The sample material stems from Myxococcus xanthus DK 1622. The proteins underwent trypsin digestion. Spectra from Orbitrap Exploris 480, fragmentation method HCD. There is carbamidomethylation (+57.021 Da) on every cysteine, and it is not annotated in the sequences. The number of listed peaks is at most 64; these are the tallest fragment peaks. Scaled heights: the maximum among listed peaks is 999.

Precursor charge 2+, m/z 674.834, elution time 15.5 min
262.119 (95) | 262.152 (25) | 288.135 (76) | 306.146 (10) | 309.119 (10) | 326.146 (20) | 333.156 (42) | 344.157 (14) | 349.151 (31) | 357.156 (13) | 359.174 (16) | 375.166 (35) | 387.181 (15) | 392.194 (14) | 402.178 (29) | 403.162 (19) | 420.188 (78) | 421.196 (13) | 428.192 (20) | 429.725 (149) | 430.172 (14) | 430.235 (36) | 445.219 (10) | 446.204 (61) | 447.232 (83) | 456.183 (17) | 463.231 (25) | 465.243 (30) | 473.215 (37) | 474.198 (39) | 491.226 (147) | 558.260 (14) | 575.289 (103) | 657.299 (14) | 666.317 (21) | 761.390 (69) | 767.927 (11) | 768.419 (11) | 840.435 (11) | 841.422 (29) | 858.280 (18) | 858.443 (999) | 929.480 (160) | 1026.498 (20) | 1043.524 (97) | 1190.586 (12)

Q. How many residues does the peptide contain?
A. The peptide is 13 residues long.

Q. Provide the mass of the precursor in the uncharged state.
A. The m/z less the proton mass (1.00728), all multiplied by 2, is 1347.653 Da.

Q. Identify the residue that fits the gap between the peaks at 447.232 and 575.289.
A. The gap comes to 128.057. The residue that fits is glutamine (Q), residue mass 128.059.

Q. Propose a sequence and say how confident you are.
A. {"ASFNAPSVQGQSR": 0.99}

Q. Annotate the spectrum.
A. 262.119 int FN, 262.152 y2, 288.135 b3-H2O, 306.146 b3, 333.156 int FNA, 349.151 int SFN, 392.194 a4, 402.178 b4-H2O, 403.162 b4-NH3, 420.188 b4, 429.725 y8 2+, 447.232 y4, 463.231 a5, 465.243 y9 2+, 473.215 b5-H2O, 474.198 b5-NH3, 491.226 b5, 558.260 y5-NH3, 575.289 y5, 657.299 b7-H2O, 666.317 p-NH3 2+, 761.390 y7, 840.435 y8-H2O, 841.422 y8-NH3, 858.443 y8, 929.480 y9, 1026.498 y10-NH3, 1043.524 y10, 1190.586 y11